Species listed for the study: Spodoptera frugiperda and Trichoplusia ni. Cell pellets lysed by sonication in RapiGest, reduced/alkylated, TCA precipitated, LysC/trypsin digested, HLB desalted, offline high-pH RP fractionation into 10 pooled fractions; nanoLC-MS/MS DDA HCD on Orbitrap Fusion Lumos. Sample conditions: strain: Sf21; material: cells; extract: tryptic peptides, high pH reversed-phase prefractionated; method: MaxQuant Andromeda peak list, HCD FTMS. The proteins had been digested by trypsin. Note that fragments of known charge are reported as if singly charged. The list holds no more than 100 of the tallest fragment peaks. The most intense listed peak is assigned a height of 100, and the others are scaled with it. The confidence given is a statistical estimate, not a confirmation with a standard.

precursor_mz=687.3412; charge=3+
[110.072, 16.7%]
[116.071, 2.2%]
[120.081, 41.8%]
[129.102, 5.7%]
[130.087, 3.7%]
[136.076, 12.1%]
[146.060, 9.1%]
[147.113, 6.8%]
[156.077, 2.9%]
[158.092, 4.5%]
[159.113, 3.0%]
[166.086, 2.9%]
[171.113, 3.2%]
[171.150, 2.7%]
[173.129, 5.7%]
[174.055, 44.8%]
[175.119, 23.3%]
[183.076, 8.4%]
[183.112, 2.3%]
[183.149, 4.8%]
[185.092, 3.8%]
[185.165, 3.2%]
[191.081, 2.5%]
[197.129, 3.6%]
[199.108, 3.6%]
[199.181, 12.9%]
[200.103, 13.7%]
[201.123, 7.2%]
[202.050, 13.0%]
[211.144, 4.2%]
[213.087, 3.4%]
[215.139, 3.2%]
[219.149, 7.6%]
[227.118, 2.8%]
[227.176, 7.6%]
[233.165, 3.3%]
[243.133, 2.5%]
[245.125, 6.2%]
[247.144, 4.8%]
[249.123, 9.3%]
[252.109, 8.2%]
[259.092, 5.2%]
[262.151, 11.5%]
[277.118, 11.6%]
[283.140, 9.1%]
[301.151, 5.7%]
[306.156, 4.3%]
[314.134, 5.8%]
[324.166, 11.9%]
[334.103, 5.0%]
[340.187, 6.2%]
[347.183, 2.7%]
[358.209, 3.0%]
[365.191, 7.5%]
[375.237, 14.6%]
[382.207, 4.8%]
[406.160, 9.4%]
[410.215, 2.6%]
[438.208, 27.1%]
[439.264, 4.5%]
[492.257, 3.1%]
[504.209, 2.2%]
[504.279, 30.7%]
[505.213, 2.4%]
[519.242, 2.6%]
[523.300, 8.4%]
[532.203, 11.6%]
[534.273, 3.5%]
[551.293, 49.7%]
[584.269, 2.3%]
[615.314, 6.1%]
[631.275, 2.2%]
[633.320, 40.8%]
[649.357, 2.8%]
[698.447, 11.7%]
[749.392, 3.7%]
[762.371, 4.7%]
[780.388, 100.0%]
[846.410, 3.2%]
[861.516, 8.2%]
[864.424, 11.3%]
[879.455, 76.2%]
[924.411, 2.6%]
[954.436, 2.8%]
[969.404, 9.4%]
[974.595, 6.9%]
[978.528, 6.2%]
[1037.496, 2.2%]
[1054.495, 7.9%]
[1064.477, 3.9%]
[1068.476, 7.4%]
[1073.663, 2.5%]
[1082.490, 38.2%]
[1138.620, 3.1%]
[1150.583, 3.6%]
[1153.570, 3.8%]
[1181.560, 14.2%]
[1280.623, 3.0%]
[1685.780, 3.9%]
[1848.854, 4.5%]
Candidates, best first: {"SVHNLPTDW(diox)VVFEEISR": 0.90}
Mods: dioxidation on W9
Intensity explained: 72%
Bonds covered: 13 of 16
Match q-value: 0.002
Neutral mass: 2059.002 Da
Order not fixed by the main ion series: S1-H3, P6-T7
Marked peaks: 780.388 = y6 | 879.455 = y7 | 551.293 = b5 | 120.081 = immonium F | 633.320 = y5 | 1082.490 = b9 | 504.279 = y4 | 438.208 = b4 | 175.119 = y1 | 110.072 = immonium H | 375.237 = y3 | 1181.560 = b10 | 324.166 = b3 | 277.118 = int(FE) | 532.203 = int(PTDW(diox)) | 262.151 = y2 | 864.424 = b8 | 406.160 = int(FEE) | 249.123 = int(FE-CO) | 523.300 = a5 | 252.109 = int(HN) | 1054.495 = a9 | 219.149 = int(VF-CO) | 365.191 = int(HNL) | 201.123 = int(IS) | 978.528 = y8 | 245.125 = y2-NH3 | 615.314 = y5-H2O | 314.134 = int(PTD) | 173.129 = int(IS-CO) | 259.092 = int(EE) | 334.103 = int(DW(diox)) | 247.144 = int(VF) | 183.149 = int(LP-CO) | 762.371 = y6-H2O | 158.092 = y1-NH3 | 306.156 = b3-H2O | 211.144 = int(LP) | 1685.780 = b14 | 1064.477 = b9-H2O | 1153.570 = a10 | 749.392 = b7 | 199.108 = int(PT) | 534.273 = b5-NH3 | 171.113 = int(PT-CO) | 215.139 = int(EI-CO) | 846.410 = b8-H2O | 159.113 = a2 | 358.209 = y3-NH3 | 1280.623 = b11 | 519.242 = int(FEEI) | 410.215 = a4 | 243.133 = int(EI) | 183.112 = int(IS-H2O) | 631.275 = int(PTDW(diox)V)